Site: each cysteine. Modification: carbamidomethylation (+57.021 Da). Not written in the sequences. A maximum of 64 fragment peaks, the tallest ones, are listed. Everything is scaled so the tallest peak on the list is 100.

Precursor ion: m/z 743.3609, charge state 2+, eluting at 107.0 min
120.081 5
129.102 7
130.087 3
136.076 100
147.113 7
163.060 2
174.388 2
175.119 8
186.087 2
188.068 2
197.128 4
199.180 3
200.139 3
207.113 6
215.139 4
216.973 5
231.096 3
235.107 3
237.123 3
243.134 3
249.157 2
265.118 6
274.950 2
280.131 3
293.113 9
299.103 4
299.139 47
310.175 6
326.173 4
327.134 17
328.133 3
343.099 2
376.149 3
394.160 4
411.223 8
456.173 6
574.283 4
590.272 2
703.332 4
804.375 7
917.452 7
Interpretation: YYEILTEYTYK
Conf.: firm
Modifications: none; Calculated mass: 1484.7075 Da; Precursor mass error: -0.2 ppm; Cleavages seen: 9 of 10; Protein match: Plasmid-related membrane protein (PMI2454, B4EWS1); Location: 75-85; Taxon: Proteus mirabilis; Neutral mass: 1484.707 Da
Peaks accounted for: 129.10 y1-18 | 130.09 y1-17 | 136.08 imm. Y | 147.11 y1 | 197.13 int. LT-18 | 215.14 int. LT | 231.10 int. TE | 237.12 int. YT-28 | 243.13 int. EI | 265.12 int. YT | 293.11 int. YE | 299.14 a2 | 310.18 y2 | 327.13 b2 | 376.15 int. TEY-18 | 394.16 int. TEY | 411.22 y3 | 456.17 b3 | 574.28 y4 | 703.33 y5 | 804.38 y6 | 917.45 y7

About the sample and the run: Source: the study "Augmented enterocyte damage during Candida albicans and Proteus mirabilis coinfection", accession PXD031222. Species in the dataset: Candida albicans and Proteus mirabilis HI4320. Sample details: strain: HI4320; medium: KBM cell culture medium; treatment: none (unconditioned medium); time: 5 h. Proteins were cut into peptides with trypsin. Spectrometer: Q Exactive HF.